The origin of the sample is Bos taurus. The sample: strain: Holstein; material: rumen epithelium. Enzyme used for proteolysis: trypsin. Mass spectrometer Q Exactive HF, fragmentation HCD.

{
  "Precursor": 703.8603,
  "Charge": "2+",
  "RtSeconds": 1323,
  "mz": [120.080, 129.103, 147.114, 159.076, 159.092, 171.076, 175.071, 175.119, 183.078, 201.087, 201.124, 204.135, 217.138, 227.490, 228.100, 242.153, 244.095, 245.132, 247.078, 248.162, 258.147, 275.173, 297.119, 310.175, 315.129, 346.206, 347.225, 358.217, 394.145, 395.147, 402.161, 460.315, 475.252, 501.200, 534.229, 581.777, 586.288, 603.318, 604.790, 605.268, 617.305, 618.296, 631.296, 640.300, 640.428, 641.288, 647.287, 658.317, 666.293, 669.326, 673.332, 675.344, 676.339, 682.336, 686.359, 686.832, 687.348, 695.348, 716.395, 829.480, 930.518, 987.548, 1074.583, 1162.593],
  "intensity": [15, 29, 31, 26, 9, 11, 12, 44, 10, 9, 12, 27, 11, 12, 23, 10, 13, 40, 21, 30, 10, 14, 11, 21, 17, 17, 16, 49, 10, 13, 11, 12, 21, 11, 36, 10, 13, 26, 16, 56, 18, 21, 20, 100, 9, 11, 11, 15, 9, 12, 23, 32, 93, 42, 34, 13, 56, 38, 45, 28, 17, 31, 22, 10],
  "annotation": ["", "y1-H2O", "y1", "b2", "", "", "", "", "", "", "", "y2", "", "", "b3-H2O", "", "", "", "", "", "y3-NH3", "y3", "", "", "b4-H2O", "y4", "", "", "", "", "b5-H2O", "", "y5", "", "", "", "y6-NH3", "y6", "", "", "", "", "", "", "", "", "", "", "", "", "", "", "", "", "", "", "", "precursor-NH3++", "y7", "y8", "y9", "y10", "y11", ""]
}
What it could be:
* ASSSSGTIIQEAAGK: very strong, 99%
Modified residues: none; Precursor mass error: +0.8 ppm; Organism: Bos taurus; Residues the ladder does not order: A1-S2